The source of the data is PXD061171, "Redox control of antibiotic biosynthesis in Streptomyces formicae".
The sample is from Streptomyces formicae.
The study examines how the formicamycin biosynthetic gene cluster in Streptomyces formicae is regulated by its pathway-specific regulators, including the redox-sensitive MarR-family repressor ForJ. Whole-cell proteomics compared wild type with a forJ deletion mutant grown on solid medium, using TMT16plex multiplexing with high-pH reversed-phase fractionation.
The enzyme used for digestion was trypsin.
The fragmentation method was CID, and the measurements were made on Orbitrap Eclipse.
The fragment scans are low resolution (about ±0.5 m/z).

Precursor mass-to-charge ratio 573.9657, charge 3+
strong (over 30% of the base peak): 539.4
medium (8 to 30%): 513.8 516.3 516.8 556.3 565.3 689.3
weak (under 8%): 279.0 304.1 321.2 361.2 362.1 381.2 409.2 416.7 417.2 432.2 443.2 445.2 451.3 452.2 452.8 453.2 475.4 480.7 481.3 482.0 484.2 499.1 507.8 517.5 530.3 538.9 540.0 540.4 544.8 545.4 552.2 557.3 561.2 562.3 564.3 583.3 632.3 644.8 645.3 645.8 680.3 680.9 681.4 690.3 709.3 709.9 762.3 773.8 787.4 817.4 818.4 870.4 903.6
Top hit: [+304.2071]-VIEDAAGAGAEAGER, 0.90
Elemental formula: C65[13C]7H119N19[15N]2O27; Error: -0.4 ppm; Cleavages seen: 5 of 14; Protein's organism: Streptomyces formicae; Measured neutral mass: 1718.875 Da; Stretches of unproven order: V1-A8, G13-R15
Peak identities:
y3	361.2
y4	432.2
y5	561.2
y6	632.3
y7	689.3
b8 2+	516.3
b9 2+	544.8
b12 2+	680.3
y7 isotope	690.3